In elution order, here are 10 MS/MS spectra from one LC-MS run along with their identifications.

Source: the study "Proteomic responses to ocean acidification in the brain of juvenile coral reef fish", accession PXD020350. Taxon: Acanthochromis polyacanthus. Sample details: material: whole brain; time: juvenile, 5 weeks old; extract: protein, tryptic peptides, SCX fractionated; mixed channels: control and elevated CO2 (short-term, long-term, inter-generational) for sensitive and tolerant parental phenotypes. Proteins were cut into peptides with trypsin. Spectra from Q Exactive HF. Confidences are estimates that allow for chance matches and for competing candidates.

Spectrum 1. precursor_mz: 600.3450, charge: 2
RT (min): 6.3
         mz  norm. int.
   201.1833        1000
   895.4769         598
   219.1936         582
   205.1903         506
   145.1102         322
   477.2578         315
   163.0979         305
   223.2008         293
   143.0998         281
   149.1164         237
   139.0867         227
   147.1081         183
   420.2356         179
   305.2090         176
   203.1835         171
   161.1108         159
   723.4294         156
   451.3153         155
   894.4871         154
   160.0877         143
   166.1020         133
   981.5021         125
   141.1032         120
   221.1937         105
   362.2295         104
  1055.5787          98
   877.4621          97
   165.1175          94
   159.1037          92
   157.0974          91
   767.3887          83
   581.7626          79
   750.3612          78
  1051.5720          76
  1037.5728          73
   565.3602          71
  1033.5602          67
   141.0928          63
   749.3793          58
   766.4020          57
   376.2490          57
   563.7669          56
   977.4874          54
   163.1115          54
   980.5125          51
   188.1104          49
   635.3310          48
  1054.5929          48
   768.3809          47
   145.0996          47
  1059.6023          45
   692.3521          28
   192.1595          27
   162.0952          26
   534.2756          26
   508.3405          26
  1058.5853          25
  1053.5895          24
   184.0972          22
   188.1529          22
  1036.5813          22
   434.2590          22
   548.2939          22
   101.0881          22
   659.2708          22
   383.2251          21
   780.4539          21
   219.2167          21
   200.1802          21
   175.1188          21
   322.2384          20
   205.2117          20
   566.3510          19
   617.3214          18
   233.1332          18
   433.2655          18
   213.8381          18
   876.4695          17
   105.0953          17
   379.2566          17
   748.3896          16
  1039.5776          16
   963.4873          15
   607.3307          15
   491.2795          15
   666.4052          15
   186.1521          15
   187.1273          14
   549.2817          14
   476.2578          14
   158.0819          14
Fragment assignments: 451.32 y1 +K(+304.21), 508.34 y2 +G, 565.36 y3 +G, 666.41 y4 +T, 723.43 y5 +G, 362.23 b1 +(+304.21)-G, 477.26 b2 +D, 534.28 b3 +G, 635.33 b4 +T, 692.35 b5 +G, 749.38 b6 +G, 617.32 b4-18, 607.33 a4
Putative peptide: (+304.21)-GDGTGGK(+304.21)
Probability: 90%

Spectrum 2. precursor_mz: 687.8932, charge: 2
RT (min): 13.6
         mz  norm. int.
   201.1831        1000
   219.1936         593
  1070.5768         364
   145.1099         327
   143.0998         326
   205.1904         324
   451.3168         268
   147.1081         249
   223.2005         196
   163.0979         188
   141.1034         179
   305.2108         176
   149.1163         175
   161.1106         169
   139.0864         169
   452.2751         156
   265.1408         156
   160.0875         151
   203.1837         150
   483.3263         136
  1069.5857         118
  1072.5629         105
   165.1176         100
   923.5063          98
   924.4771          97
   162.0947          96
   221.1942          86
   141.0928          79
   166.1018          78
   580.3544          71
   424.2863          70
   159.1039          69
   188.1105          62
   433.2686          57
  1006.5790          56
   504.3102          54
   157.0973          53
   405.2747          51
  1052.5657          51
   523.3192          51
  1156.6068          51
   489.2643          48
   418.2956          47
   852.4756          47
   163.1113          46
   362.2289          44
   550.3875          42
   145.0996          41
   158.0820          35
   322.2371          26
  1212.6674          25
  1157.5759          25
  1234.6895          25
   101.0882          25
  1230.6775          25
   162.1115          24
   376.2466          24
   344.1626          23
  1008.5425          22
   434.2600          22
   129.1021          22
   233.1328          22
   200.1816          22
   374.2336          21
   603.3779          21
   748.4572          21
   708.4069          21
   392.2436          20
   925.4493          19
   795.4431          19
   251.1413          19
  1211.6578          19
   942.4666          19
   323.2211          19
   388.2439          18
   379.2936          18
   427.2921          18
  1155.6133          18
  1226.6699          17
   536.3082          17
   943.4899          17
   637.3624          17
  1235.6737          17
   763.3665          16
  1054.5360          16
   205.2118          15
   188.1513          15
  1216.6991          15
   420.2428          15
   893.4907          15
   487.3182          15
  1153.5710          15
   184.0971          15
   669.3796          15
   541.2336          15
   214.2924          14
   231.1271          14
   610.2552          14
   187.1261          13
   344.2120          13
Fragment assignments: 451.32 y1 +K(+304.21), 580.35 y2 +E, 852.48 y6, 923.51 y7 +A, 452.28 b1 +(+304.21)-F, 523.32 b2 +A, 637.36 b4 +GG, 708.41 b5 +A, 795.44 b6 +S, 924.48 b7 +E, 424.29 a1, 305.21 tag ion
Putative peptide: (+304.21)-FAGGASEK(+304.21)
Probability: 90%

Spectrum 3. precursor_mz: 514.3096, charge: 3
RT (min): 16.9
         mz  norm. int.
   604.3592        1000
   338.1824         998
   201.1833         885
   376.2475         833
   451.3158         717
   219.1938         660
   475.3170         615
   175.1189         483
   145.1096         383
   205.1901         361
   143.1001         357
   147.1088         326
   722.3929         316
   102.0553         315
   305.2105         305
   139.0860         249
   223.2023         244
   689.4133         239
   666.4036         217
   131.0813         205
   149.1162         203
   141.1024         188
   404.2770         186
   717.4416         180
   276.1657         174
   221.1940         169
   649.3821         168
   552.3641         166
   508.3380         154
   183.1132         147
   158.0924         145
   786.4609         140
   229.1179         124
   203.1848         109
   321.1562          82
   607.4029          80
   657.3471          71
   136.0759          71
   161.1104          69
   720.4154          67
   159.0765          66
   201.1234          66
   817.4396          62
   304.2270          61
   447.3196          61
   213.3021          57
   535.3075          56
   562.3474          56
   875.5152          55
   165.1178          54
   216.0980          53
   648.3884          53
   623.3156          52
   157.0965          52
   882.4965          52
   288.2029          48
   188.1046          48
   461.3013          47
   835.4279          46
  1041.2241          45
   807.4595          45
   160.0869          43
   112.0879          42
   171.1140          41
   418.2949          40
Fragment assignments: 451.32 y1 +K(+304.21), 552.36 y2 +T, 666.40 y3 +N, 376.25 b1 +(+304.21)-A, 475.32 b2 +V, 604.36 b3 +E, 717.44 b4 +L, 875.52 b6 +SA, 649.38 y3-17, 720.42 y4-17, 786.46 b5-18, 447.32 a2, 102.06 E immonium, 305.21 tag ion
Putative peptide: (+304.21)-AVELSANTK(+304.21)
Probability: 99%

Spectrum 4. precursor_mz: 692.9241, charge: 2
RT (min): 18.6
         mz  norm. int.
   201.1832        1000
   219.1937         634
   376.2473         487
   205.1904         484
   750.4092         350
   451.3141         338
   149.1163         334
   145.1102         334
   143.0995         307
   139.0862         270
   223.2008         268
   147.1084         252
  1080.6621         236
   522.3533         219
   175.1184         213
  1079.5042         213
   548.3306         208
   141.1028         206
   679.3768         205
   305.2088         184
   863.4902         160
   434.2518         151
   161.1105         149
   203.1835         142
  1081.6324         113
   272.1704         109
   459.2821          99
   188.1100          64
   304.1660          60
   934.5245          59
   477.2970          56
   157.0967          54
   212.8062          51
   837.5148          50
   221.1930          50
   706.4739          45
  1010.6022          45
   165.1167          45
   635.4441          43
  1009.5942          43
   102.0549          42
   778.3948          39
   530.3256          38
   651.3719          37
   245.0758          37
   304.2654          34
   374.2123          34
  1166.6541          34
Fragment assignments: 451.31 y1 +K(+304.21), 522.35 y2 +A, 635.44 y3 +I, 706.47 y4 +A, 837.51 y5 +M, 1009.59 y7 +TA, 376.25 b1 +(+304.21)-A, 477.30 b2 +T, 548.33 b3 +A, 679.38 b4 +M, 750.41 b5 +A, 863.49 b6 +I, 934.52 b7 +A, 459.28 b2-18, 530.33 b3-18, 305.21 tag ion, 1010.60 y7 iso1
Putative peptide: (+304.21)-ATAMAIAK(+304.21)
Probability: 99%

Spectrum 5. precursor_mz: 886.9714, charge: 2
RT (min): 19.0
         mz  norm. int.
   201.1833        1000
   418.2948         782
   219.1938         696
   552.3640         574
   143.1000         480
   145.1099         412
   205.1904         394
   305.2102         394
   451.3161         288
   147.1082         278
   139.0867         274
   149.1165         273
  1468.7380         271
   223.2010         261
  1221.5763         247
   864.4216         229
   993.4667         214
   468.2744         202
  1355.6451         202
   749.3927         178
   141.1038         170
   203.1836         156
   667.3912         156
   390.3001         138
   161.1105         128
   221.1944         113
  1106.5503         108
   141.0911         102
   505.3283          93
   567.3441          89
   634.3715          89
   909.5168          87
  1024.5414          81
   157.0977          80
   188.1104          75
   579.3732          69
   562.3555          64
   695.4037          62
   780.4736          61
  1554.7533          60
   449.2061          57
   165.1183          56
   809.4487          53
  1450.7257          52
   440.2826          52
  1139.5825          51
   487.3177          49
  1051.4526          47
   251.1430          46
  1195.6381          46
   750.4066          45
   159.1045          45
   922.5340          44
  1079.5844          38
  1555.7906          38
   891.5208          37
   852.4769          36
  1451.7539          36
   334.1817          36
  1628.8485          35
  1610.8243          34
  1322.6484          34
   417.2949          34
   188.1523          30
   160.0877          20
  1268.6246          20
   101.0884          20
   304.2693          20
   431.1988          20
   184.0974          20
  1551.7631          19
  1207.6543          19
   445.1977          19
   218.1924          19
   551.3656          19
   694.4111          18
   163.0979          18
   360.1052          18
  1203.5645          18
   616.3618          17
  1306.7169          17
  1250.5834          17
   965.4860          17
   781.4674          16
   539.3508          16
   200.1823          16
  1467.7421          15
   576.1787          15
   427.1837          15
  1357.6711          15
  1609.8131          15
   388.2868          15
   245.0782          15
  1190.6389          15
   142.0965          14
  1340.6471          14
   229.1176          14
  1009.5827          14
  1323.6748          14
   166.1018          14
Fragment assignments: 451.32 y1 +K(+304.21), 552.36 y2 +T, 667.39 y3 +D, 780.47 y4 +I, 909.52 y5 +E, 1024.54 y6 +D, 1139.58 y7 +D, 1268.62 y8 +E, 1355.65 y9 +S, 418.29 b1 +(+304.21)-I, 505.33 b2 +S, 634.37 b3 +E, 749.39 b4 +D, 864.42 b5 +D, 993.47 b6 +E, 1106.55 b7 +I, 1221.58 b8 +D, 487.32 b2-18, 616.36 b3-18, 1203.56 b8-18, 390.30 a1, 360.11 internal EDD, 305.21 tag ion
Putative peptide: (+304.21)-ISEDDEIDTK(+304.21)
Probability: 99%
Likely also present: (+304.21)-YVQNLSADQK(+304.21) (2+), giving 567.34 b2, 579.37 y2, 695.40 b3, 809.45 b4, 852.48 y5, 922.53 b5, 1207.65 y8, 1306.72 y9, 1323.67 b9

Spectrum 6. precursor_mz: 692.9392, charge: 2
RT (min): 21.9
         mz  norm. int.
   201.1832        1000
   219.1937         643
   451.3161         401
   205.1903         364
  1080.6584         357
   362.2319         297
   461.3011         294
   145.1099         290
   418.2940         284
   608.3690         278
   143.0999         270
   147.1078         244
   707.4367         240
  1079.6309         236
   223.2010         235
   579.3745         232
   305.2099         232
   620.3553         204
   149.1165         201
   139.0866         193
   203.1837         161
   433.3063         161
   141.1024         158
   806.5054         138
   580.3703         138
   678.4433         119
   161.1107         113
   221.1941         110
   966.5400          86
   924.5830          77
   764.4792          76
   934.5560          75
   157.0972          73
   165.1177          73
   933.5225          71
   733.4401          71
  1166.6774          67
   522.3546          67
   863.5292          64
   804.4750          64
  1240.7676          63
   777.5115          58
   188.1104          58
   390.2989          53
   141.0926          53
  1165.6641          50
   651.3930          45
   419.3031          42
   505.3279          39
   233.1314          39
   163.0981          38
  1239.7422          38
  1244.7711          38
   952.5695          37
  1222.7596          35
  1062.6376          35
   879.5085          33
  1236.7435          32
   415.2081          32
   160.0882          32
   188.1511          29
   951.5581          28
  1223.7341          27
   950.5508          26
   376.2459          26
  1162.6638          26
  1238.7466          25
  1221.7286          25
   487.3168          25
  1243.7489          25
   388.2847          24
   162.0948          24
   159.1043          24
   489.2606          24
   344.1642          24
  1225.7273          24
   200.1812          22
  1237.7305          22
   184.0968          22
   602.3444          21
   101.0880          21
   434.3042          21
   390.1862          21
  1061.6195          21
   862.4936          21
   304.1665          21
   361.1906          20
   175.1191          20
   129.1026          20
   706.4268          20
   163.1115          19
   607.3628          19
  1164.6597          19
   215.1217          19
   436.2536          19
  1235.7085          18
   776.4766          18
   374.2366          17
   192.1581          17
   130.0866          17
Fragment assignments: 451.32 y1 +K(+304.21), 522.35 y2 +A, 579.37 y3 +G, 678.44 y4 +V, 777.51 y5 +V, 924.58 y6 +F, 362.23 b1 +(+304.21)-G, 461.30 b2 +V, 608.37 b3 +F, 707.44 b4 +V, 806.51 b5 +V, 863.53 b6 +G, 934.56 b7 +A, 505.33 y2-17, 433.31 a2, 580.37 a3, 305.21 tag ion
Putative peptide: (+304.21)-GVFVVGAK(+304.21)
Probability: 99%

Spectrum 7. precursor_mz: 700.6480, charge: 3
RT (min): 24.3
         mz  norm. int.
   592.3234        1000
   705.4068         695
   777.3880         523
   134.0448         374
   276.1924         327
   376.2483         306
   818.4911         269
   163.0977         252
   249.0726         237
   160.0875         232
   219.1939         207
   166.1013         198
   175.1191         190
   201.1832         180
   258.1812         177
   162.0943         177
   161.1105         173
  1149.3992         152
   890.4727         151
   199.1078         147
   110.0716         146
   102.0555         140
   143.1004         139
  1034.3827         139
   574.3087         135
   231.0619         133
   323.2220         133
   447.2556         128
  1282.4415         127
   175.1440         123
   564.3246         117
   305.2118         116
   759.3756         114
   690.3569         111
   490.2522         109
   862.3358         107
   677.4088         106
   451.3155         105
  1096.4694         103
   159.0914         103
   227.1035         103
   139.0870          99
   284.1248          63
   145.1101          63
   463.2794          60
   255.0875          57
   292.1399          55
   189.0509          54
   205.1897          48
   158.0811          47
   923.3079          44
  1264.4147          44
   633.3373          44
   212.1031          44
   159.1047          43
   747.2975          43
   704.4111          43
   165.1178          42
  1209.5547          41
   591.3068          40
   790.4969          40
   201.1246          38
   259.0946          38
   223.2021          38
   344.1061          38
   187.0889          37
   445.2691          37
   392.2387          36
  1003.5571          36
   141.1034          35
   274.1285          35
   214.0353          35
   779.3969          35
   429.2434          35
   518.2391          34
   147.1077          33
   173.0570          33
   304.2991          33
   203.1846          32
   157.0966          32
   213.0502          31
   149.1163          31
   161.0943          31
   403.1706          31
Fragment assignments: 134.04 y1 +D, 249.07 y2 +D, 1282.44 y13, 376.25 b1 +(+304.21)-A, 463.28 b2 +S, 592.32 b3 +E, 705.41 b4 +L, 818.49 b5 +L, 231.06 y2-18, 445.27 b2-18, 574.31 b3-18, 564.32 a3, 677.41 a4, 790.50 a5, 284.12 internal PEG, 292.14 internal GPH, 102.06 E immonium, 110.07 H immonium, 305.21 tag ion
Putative peptide: (+304.21)-ASELLPEGPHGGDDGDDD
Probability: 90%

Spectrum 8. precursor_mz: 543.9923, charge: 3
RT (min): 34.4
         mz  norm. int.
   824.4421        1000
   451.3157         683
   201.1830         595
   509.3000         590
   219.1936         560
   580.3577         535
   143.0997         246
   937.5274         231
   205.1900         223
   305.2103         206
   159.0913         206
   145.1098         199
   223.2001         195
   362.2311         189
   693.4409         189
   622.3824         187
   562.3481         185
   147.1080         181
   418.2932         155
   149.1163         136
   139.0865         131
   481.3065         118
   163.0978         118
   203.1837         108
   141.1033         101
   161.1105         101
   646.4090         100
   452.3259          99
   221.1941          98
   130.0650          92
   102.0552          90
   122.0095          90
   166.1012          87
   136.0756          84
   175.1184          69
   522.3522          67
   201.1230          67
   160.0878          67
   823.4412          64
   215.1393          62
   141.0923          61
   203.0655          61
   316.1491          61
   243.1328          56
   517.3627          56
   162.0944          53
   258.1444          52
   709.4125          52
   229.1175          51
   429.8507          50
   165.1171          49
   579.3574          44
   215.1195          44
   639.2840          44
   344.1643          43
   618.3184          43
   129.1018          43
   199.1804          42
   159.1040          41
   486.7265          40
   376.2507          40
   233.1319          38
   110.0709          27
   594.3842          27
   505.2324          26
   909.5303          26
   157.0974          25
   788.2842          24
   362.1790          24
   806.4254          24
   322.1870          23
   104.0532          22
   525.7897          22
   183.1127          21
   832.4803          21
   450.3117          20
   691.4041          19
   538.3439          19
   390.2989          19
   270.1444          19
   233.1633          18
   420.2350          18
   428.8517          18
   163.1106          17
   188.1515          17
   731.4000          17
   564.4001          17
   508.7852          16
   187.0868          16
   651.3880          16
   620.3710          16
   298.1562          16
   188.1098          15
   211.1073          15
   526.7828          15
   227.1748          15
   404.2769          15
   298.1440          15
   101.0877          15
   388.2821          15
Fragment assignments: 451.32 y1 +K(+304.21), 580.36 y2 +E, 693.44 y3 +L, 362.23 b1 +(+304.21)-G, 509.30 b2 +F, 622.38 b3 +L, 709.41 b4 +S, 824.44 b5 +D, 937.53 b6 +L, 562.35 y2-18, 691.40 b4-18, 806.43 b5-18, 481.31 a2, 594.38 a3, 909.53 a6, 316.15 internal LSD, 102.06 E immonium, 305.21 tag ion
Putative peptide: (+304.21)-GFLSDLLEK(+304.21)
Probability: 99%

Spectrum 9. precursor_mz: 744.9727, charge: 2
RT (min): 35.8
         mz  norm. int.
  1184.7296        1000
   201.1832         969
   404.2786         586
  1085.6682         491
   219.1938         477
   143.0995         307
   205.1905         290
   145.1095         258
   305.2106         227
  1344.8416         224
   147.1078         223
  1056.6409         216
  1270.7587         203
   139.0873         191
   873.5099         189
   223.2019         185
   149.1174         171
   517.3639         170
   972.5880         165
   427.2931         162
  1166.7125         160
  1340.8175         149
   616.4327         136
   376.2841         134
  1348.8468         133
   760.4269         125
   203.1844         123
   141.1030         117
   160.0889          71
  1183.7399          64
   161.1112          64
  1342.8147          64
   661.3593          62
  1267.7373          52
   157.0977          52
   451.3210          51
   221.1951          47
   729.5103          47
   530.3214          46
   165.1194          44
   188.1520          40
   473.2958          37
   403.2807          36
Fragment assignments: 760.43 y6, 873.51 y7 +I, 972.59 y8 +V, 1085.67 y9 +L, 404.28 b1 +(+304.21)-V, 517.36 b2 +L, 616.43 b3 +V, 729.51 b4 +I, 1056.64 b7-17, 376.28 a1, 305.21 tag ion
Putative peptide: (+304.21)-VLVIRGMLQR
Probability: 90%

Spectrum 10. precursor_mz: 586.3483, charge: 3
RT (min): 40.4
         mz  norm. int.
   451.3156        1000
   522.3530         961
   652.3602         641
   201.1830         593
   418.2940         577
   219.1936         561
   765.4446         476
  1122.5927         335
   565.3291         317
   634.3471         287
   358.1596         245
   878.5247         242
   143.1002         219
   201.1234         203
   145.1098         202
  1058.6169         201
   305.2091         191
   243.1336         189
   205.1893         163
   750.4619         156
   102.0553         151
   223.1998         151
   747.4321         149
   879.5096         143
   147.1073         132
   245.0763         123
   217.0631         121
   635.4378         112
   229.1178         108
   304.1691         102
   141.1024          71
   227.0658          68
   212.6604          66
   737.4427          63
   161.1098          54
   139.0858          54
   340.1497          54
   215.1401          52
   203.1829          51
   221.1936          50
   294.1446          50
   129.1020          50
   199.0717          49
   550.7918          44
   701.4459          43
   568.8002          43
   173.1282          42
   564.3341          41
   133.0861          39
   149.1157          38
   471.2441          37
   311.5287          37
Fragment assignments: 451.32 y1 +K(+304.21), 522.35 y2 +A, 635.44 y3 +L, 750.46 y4 +D, 879.51 y5 +E, 418.29 b1 +(+304.21)-L, 565.33 b2 +M(+15.99), 652.36 b3 +S, 765.44 b4 +L, 878.52 b5 +L, 1122.59 b7 +ED, 634.35 b3-18, 701.45 b4-64, 747.43 b4-18, 173.13 internal SL-28, 201.12 internal SL, 215.14 internal LE-28, 227.07 internal ED-18, 229.12 internal DL, 243.13 internal LE, 245.08 internal ED, 340.15 internal LED-18, 358.16 internal LED, 471.24 internal LLED, 102.06 E immonium, 305.21 tag ion
Putative peptide: (+304.21)-LM(+15.99)SLLEDLAK(+304.21)
Probability: 99%